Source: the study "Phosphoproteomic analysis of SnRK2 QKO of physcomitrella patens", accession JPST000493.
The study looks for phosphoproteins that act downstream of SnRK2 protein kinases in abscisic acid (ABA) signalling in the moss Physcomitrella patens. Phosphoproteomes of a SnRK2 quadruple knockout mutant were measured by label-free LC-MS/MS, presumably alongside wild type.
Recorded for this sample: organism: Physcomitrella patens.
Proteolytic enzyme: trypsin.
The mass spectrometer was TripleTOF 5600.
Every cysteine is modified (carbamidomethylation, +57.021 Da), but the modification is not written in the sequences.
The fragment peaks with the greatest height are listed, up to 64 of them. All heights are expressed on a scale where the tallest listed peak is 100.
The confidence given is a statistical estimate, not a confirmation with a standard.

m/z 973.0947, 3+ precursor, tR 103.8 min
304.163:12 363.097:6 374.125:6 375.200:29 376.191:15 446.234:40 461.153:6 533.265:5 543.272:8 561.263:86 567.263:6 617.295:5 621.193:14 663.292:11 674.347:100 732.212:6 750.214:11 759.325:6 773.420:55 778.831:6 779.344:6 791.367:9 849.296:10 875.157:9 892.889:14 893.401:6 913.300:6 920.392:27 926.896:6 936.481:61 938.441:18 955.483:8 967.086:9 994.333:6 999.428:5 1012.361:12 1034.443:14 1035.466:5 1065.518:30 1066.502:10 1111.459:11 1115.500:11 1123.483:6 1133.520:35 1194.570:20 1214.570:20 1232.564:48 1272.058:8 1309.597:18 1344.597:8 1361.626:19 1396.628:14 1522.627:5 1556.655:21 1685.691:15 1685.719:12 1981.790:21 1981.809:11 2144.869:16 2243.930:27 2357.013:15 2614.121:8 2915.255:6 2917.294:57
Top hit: FLDGETGAENVVECSDEEYVLDAAER, 99%
Modified residues: only the fixed ones
Molecular formula: C122H185N31O50S
Calculated monoisotopic mass: 2916.2607 Da
Termini: one end was not made by the enzyme
Order not shown by the fragments: F1-D3, G4-T6, G7-A8, E25-R26
Labelled peaks: y2 304.163; internal-CSD 363.097; y3 375.200; b3 376.191; y4 446.234; internal-SDEE 461.153; y9^2 533.265; y5 561.263; b6 663.292; y6 674.347; y7 773.420; y13^2 778.831; b8 791.367; y15^2 892.889; b9 920.392; y8 936.481; precursor-18^3 967.086; y17^2 999.428; b10 1034.443; y9 1065.518; b11-18 1115.500; b11 1133.520; y10 1194.570; b12-18 1214.570; b12 1232.564; y11 1309.597; b13-17 1344.597; b13 1361.626; y12 1396.628; y13 1556.655; y14 1685.691; b18 1981.790; b19 2144.869; b20 2243.930; b21 2357.013; b24 2614.121